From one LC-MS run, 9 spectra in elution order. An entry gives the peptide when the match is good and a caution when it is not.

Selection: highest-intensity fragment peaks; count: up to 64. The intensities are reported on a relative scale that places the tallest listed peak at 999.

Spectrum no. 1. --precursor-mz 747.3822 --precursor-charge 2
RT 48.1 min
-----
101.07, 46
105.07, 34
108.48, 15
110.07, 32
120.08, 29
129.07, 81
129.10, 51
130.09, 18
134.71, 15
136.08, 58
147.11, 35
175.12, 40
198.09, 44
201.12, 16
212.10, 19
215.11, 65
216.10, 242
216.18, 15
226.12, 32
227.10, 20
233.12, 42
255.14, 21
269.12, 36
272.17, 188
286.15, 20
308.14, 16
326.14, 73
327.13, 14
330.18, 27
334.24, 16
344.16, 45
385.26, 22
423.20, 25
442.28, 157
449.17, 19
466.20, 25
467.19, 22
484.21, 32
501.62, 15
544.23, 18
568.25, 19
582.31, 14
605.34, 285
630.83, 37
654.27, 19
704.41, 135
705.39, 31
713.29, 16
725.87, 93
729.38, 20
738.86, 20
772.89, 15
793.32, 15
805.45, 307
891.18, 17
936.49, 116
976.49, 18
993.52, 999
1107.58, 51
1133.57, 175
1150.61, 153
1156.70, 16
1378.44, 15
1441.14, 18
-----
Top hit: GASQR(cit)GMTVYGLPR
Confidence: 99%
Precursor error: +2.8 ppm
Order not shown by the fragments: G1-A2
Identified fragments:
  993.52 y9
  805.45 y7
  605.34 y5
  216.10 b3
  272.17 y2
  1133.57 y10-NH3
  442.28 y4
  1150.61 y10
  704.41 y6
  936.49 y8
  129.07 b2
  326.14 b4-H2O
  215.11 R(cit)G internal
  136.08 immonium Y
  101.07 a2
  344.16 b4
  198.09 b3-H2O
  175.12 y1
  630.83 y11-H2O++
  484.21 b5-NH3
  385.26 y3
  255.14 y2-NH3
  738.86 p-NH3++
  286.15 QR(cit) internal
  976.49 y9-NH3
  201.12 TV internal
  327.13 b4-NH3

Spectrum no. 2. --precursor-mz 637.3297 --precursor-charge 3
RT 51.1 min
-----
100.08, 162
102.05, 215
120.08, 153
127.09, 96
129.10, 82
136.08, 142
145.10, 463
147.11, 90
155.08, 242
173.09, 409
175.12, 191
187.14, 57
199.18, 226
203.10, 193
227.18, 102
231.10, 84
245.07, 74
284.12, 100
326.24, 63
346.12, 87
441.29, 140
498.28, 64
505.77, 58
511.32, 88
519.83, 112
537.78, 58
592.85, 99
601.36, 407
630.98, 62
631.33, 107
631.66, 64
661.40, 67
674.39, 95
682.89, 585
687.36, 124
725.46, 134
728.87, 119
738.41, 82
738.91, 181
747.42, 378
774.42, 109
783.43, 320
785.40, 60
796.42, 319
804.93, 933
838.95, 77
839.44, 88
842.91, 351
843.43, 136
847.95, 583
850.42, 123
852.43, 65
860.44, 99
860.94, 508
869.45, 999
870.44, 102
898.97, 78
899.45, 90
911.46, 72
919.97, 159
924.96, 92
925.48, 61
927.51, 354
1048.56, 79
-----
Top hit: ATEDEYYR(cit)RPLQVLR
Confidence: 55%
Lower-ranked matches: ATEDEYYRRPLQ(deam)VLR - 40%
These differ only in where the modification sits.
Identified fragments (top candidate):
  869.45 y13++
  804.93 y12++
  682.89 y10++
  860.94 y13-NH3++
  145.10 a2
  173.09 b2
  601.36 y9++
  747.42 y11++
  796.42 y12-NH3++
  155.08 b2-H2O
  102.05 immonium E
  203.10 TE-CO internal
  175.12 y1
  919.97 y14++
  136.08 immonium Y
  441.29 y7++
  725.46 y6
  519.83 y8++
  631.33 p-H2O+++
  284.12 b3-H2O
  860.44 y13-H2O++
  511.32 y8-NH3++
  346.12 TED internal
  231.10 TE internal
  738.41 y11-H2O++
  245.07 ED internal
  911.46 y14-NH3++
  631.66 p-NH3+++

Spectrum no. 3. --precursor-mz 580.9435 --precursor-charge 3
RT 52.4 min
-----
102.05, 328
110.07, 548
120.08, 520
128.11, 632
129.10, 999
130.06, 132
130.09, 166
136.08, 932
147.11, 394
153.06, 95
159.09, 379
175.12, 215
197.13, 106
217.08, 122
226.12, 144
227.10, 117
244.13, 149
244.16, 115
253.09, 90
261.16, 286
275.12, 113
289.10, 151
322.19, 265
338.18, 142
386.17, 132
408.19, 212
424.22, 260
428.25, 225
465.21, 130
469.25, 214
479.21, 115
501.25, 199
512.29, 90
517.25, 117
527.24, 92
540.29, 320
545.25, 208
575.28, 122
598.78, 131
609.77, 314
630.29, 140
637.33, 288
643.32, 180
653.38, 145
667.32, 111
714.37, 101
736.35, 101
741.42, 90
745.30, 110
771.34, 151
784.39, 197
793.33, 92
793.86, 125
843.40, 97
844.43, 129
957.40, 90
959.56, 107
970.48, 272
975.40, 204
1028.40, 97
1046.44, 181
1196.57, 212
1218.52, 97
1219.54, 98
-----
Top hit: (ac)-LDHHPEWFNVYNK
Confidence: 99%
Precursor error: +1.8 ppm
Order not shown by the fragments: L1-H3, P5-E6
Identified fragments:
  129.10 y1-H2O
  136.08 immonium Y
  128.11 a1
  110.07 immonium H
  120.08 immonium F
  147.11 y1
  159.09 immonium W
  102.05 immonium E
  609.77 b9++
  637.33 y5
  261.16 y2
  970.48 y7
  424.22 y3
  408.19 b3
  1196.57 y9
  545.25 b4
  784.39 y6
  130.09 y1-NH3
  771.34 b6
  244.13 y2-NH3
  386.17 b6++
  598.78 y9++
  227.10 PE internal
  517.25 a4
  479.21 b7++
  275.12 HH internal
  667.32 y10++
  1218.52 b9
  527.24 b4-H2O
  957.40 b7
  253.09 DH internal

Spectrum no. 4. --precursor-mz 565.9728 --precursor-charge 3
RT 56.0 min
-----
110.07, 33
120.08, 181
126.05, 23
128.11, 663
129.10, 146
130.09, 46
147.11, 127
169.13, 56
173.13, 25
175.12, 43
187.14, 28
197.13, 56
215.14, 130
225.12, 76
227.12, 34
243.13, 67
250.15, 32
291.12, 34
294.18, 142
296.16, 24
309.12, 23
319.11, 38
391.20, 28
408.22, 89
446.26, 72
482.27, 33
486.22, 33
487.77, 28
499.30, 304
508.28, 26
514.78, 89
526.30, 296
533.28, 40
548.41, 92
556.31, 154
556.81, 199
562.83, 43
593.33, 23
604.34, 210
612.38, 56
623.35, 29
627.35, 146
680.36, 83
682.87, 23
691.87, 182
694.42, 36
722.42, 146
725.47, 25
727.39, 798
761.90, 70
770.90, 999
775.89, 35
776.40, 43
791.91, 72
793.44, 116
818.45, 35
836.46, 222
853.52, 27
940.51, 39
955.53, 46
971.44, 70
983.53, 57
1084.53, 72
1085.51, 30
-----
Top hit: (ac)-LSAEERDQLLPNLR
Confidence: 99%
Precursor error: +0.8 ppm
Order not shown by the fragments: R6-D7, P11-L13
Identified fragments:
  770.90 y13++
  727.39 y12++
  128.11 a1
  499.30 y4
  691.87 y11++
  627.35 y10++
  215.14 a2
  225.12 b2-H2O
  1084.53 b9
  761.90 y13-H2O++
  971.44 b8
  243.13 b2
  612.38 y5
  175.12 y1
  562.83 y9++
  486.22 b8++
  482.27 y4-NH3
  250.15 y4++
  853.52 y7
  725.47 y6
  296.16 b3-H2O
  682.87 y11-H2O++

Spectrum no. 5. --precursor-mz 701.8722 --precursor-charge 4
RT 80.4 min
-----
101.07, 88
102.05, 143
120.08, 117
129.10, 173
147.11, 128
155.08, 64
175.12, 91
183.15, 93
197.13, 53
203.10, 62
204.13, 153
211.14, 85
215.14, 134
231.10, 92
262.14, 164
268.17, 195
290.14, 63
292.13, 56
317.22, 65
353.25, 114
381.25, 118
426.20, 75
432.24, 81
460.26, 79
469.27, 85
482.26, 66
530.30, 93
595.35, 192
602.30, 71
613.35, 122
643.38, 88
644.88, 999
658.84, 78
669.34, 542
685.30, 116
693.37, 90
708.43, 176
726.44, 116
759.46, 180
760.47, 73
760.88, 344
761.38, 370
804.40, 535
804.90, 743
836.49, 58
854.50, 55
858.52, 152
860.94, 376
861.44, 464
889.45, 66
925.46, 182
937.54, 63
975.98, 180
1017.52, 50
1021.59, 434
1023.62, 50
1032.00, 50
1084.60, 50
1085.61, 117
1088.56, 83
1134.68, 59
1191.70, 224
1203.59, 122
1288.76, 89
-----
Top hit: ELKELLQTELSGFLDAQKDVDAVDK
Confidence: 99%
Precursor error: +3.8 ppm
Order not shown by the fragments: E1-L5, G12-F13, K18-D21, A22-V23
Identified fragments:
  804.90 y15++ iso1
  804.40 y15++
  861.44 y16++ iso1
  860.94 y16++
  761.38 y14++ iso1
  760.88 y14++
  595.35 b5-H2O
  925.46 y17++
  975.98 y18++
  708.43 b6-H2O
  129.10 y1-H2O
  262.14 y2
  102.05 a1
  215.14 a2
  147.11 y1
  613.35 b5
  1203.59 y11
  120.08 immonium F
  726.44 b6
  231.10 TE internal
  101.07 immonium Q
  469.27 b8-H2O++
  1088.56 y10
  432.24 y4
  658.84 y12++
  602.30 y11++
  482.26 b4-H2O
  889.45 y8
  937.54 b8-H2O
  203.10 TE-CO internal
  836.49 b7-H2O
  292.13 SGF internal
  854.50 b7
  1017.52 y9

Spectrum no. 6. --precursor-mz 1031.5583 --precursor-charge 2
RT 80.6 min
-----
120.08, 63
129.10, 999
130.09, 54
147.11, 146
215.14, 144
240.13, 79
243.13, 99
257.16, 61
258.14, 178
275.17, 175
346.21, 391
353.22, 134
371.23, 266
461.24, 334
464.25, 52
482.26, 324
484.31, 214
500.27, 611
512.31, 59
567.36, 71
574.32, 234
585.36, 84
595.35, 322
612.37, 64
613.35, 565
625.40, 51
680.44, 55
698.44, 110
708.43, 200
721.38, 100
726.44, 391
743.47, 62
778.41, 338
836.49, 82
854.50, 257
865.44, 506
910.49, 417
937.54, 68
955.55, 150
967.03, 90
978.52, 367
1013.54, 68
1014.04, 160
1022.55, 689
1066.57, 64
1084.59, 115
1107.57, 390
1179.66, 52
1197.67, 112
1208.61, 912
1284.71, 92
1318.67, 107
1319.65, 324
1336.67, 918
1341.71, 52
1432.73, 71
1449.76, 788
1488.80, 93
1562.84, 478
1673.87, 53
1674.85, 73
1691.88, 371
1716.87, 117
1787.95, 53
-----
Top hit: ELKELLQTELSGFLDAQK
Confidence: 99%
Precursor error: +1.3 ppm
Order not shown by the fragments: none
Identified fragments:
  129.10 y1-H2O
  1336.67 y12
  1208.61 y11
  1449.76 y13
  1022.55 p-H2O++
  500.27 b4
  613.35 b5
  865.44 y8
  1562.84 y14
  910.49 y16++
  346.21 y3
  726.44 b6
  1107.57 y10
  1691.88 y15
  978.52 y9
  778.41 y7
  461.24 y4
  482.26 b4-H2O
  1319.65 y12-NH3
  595.35 b5-H2O
  371.23 b3
  854.50 b7
  574.32 y5
  484.31 LKEL internal
  708.43 b6-H2O
  258.14 y2-NH3
  275.17 y2
  955.55 b8
  147.11 y1
  215.14 a2
  353.22 b3-H2O
  1084.59 b9
  1197.67 b10
  698.44 a6
  1318.67 y12-H2O
  721.38 y6
  243.13 b2
  1488.80 b13
  967.03 y17++
  836.49 b7-H2O
  1674.85 y15-NH3
  1432.73 y13-NH3
  937.54 b8-H2O
  1066.57 b9-H2O
  120.08 immonium F
  257.16 y2-H2O
  130.09 y1-NH3
  1787.95 b16
  1673.87 y15-H2O
  1179.66 b10-H2O

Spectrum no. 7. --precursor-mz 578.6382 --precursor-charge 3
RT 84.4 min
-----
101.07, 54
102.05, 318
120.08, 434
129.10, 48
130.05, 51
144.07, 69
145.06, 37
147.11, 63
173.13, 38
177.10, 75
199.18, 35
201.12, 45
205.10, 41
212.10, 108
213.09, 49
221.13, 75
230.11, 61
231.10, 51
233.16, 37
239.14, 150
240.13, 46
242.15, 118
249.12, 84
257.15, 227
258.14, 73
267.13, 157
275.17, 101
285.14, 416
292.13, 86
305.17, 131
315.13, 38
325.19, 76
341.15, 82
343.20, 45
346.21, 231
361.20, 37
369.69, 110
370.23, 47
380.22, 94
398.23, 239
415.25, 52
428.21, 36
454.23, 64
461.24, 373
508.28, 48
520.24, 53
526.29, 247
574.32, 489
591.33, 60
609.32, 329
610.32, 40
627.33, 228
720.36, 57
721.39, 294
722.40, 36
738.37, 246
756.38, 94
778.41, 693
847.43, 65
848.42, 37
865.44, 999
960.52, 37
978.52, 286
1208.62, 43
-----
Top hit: (ac)-ELLQTELSGFLDAQK
Confidence: 99%
Precursor error: +2.6 ppm
Order not shown by the fragments: E1-L2
Identified fragments:
  865.44 y8
  778.41 y7
  574.32 y5
  120.08 immonium F
  285.14 b2
  461.24 y4
  609.32 b5-H2O
  102.05 immonium E
  721.39 y6
  978.52 y9
  526.29 b4
  738.37 b6-H2O
  398.23 b3
  346.21 y3
  627.33 b5
  257.15 a2
  267.13 b2-H2O
  242.15 LQ internal
  212.10 QT-H2O internal
  275.17 y2
  756.38 b6
  380.22 b3-H2O
  292.13 SGF internal
  325.19 LQT-H2O internal
  177.10 GF-CO internal
  258.14 y2-NH3
  144.07 a1
  847.43 y8-H2O
  147.11 y1
  230.11 QT internal
  101.07 immonium Q
  231.10 TE internal
  213.09 TE-H2O internal
  129.10 y1-H2O
  508.28 b4-H2O
  370.23 a3
  201.12 LS internal
  343.20 LQT internal
  1208.62 y11
  205.10 GF internal
  173.13 LS-CO internal
  361.20 y6++
  848.42 y8-NH3
  145.06 SG internal
  960.52 y9-H2O
  428.21 LDAQ internal

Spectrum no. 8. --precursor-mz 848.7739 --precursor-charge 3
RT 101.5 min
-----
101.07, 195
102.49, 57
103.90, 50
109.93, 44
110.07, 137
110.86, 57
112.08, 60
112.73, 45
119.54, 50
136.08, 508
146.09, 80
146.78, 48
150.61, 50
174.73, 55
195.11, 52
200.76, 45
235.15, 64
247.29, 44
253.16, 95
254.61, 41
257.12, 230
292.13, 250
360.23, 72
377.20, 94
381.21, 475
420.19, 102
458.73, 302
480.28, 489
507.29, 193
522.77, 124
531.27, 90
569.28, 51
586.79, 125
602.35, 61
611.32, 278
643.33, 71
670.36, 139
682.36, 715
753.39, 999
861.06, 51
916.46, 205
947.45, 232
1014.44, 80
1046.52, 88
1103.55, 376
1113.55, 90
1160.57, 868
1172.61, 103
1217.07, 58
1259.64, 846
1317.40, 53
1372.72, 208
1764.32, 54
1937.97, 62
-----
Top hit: (ac)-PLQVMAAYQQIVGGVNYYFNVK
Confidence: 99%
Precursor error: +4.6 ppm
Order not shown by the fragments: P1-L2, N16-Y17, N20-K22
Identified fragments:
  753.39 b7
  1160.57 y10
  1259.64 y11
  682.36 b6
  136.08 immonium Y
  480.28 b4
  381.21 b3
  1103.55 y9
  611.32 b5
  292.13 YQ internal
  947.45 y7
  257.12 QQ internal
  1372.72 y12
  916.46 b8
  101.07 immonium Q
  507.29 y4
  670.36 y5
  420.19 YQQ internal
  253.16 b2
  1046.52 y8
  360.23 y3
  235.15 b2-H2O
  112.08 a1

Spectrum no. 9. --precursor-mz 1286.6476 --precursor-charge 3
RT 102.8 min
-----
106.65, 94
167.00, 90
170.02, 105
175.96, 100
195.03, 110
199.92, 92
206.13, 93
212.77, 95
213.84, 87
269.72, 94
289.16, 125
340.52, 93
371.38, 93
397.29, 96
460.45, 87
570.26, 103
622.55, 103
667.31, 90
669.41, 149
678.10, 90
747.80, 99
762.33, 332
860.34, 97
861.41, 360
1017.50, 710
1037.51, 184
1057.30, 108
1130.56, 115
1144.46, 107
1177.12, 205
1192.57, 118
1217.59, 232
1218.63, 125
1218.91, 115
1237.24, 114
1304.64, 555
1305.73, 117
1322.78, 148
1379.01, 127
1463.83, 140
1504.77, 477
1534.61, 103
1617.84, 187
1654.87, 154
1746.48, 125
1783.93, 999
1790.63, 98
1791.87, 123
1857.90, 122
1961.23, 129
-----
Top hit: VNVTVRPGLAMALSGSTEPC(cam)AQLSISSIGVVGTAEDNR via the M+1 peak
Confidence: 85%
Order not shown by the fragments: V1-R6, P7-L13, S14-T17, P19-Q22, S24-I25, G29-V30, G32-D36, N37-R38
Identified fragments:
  1783.93 b18
  1017.50 y10
  1304.64 y13
  1504.77 y15
  861.41 y8
  762.33 y7
  1217.59 y12
  1177.12 b23++
  1617.84 y16
  1037.51 y20++
  1654.87 b17
  669.41 b6
  1322.78 b13
  289.16 y2
  1305.73 b13-NH3
  1130.56 y11

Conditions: The sample was sourced from Homo sapiens. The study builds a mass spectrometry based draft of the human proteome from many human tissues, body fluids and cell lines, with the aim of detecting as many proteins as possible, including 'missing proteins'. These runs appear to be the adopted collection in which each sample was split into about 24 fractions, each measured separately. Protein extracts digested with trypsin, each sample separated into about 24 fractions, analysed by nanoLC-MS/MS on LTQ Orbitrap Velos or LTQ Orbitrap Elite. Cleaved with trypsin. The spectra were recorded with HCD fragmentation.